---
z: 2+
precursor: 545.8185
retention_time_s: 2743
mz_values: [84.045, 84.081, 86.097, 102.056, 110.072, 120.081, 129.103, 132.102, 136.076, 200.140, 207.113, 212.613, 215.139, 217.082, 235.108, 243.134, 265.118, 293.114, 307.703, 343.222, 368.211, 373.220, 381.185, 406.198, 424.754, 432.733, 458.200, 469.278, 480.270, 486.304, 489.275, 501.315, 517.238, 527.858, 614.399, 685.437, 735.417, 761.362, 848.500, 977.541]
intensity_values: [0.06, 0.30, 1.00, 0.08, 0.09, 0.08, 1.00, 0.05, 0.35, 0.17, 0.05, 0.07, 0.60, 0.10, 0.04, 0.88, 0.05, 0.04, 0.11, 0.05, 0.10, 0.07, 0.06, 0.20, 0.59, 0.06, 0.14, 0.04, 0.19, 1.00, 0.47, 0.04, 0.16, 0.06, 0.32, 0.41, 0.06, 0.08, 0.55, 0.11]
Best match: IEYAKPTRL
Posterior probability: 99%
Mods: none
Calculated monoisotopic mass: 1089.6182 Da
Intensity explained: 78%
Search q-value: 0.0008
From protein: Heterogeneous nuclear ribonucleoprotein L (HNRNPL, P14866)
Residues: 265-273
Taxon: Homo sapiens
Neutral mass: 1089.622 Da
Order not shown by the fragments: P6-R8
Peak labels: 84.045 (imm E-H2O) | 84.081 (imm K-NH3) | 86.097 (imm L/I) | 102.056 (imm E) | 132.102 (y_1) | 136.076 (imm Y) | 200.140 (int. AK) | 207.113 (int. YA-CO) | 215.139 (a_2) | 235.108 (int. YA) | 243.134 (b_2) | 265.118 (int. EY-CO) | 293.114 (int. EY) | 307.703 (y_5(2+)) | 343.222 (y_6(2+)) | 406.198 (b_3) | 424.754 (y_7(2+)) | 469.278 (y_4-NH3) | 480.270 (b_8(2+)) | 486.304 (y_4) | 489.275 (y_8(2+)) | 614.399 (y_5) | 685.437 (y_6) | 848.500 (y_7) | 977.541 (y_8)

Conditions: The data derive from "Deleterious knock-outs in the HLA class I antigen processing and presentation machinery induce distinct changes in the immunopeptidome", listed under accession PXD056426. Species of origin: Homo sapiens. The sample: strain: HAP1; material: cultured cells; extract: HLA class I immunopeptides (W6/32 immunoprecipitation). Peptides analyzed as is, no protease digest. Fragmentation: HCD; instrument: Q Exactive HF.